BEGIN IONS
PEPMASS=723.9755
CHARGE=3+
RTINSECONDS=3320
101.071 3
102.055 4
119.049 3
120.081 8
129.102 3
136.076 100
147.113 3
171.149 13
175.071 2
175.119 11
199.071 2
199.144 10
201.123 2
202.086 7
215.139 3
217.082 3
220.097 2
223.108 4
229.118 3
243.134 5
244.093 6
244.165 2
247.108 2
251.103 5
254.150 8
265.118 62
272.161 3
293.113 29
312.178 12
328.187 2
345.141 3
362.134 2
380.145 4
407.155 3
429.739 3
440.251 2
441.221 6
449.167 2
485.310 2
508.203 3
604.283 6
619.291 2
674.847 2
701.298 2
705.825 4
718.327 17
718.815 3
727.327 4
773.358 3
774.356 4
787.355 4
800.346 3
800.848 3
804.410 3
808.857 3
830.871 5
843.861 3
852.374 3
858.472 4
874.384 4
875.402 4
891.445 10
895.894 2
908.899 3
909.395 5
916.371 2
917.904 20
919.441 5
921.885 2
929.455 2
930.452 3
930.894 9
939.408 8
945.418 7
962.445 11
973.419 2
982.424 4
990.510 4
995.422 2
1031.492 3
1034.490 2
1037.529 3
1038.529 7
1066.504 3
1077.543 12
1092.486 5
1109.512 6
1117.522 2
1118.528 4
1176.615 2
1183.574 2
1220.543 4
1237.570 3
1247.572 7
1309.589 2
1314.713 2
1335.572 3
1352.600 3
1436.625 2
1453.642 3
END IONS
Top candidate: YESSSYTDQFSR(+0.98)NYEHR
Certainty: 0.75
Close rivals: YESSSYTDQFSRN(+0.98)YEHR (0.25)
Positional isomers that this scan does not fully resolve.
From protein: Tight junction protein 1 (TJP1, Q07157)
Location: 1061-1077
Species: Homo sapiens
Matched peaks (first sequence): 101.07 = imm(Q), 102.06 = imm(E), 120.08 = imm(F), 136.08 = imm(Y), 175.07 = internal-SS, 175.12 = y1, 199.07 = internal-ES-H2O, 217.08 = internal-ES, 223.11 = internal-SY-CO, 244.09 = internal-DQ, 251.10 = internal-SY, 265.12 = a2, 293.11 = b2, 312.18 = y2, 345.14 = internal-TDQ, 362.13 = b3-H2O, 380.15 = b3, 407.16 = internal-NYE, 441.22 = y3, 449.17 = b4-H2O, 508.20 = internal-YTDQ, 604.28 = y4, 619.29 = y9++, 701.30 = y5-NH3, 718.33 = y5, 718.82 = y11-NH3++, 727.33 = y11++, 800.35 = y12-NH3++, 800.85 = y12-NH3++ isotope, 808.86 = y12++, 843.86 = y13-NH3++, 852.37 = y13++, 895.89 = y14++, 930.89 = y15-NH3++, 939.41 = y15++, 945.42 = y7-NH3, 962.45 = y7, 995.42 = y16-NH3++, 1092.49 = y8-NH3, 1109.51 = y8, 1220.54 = y9-NH3, 1237.57 = y9, 1335.57 = y10-NH3, 1352.60 = y10, 1436.63 = y11-NH3, 1453.64 = y11

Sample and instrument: Sample species: Homo sapiens. Conditions of this sample: material: saliva; clinical group: healthy; fraction: 8. The protein sample was treated with trypsin for digestion. Peptides were fragmented with HCD.